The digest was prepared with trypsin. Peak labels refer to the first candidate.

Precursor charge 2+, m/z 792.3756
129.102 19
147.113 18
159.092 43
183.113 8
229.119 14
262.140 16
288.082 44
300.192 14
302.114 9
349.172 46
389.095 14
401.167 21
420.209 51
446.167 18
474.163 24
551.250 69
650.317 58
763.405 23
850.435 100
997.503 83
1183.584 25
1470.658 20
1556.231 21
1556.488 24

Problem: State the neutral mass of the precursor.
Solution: 1582.737 Da. Working: subtract the proton mass 1.00728 from the m/z, then multiply by 2.

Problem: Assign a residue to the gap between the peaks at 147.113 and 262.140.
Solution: Between the peaks lies a gap of 115.027, matching aspartate (D), for which the residue mass is 115.027.

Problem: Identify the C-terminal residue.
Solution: The residue is lysine (K).

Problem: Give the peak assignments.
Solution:
m/z 147.113: y1
m/z 262.140: y2
m/z 349.172: y3
m/z 420.209: y4
m/z 551.250: y5
m/z 650.317: y6
m/z 763.405: y7
m/z 850.435: y8
m/z 997.503: y9
m/z 1183.584: y10
m/z 1470.658: y13
m/z 229.119: b2
m/z 401.167: b4
m/z 129.102: y1-H2O
m/z 288.082: int(N[Deamidated]GD)
m/z 300.192: int(SIV)
m/z 302.114: int(DW)
m/z 474.163: int(N[Deamidated]GDW)
m/z 159.092: immonium W

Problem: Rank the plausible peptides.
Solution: {"LN[Deamidated]GDWFSIVMASDK": "secure"}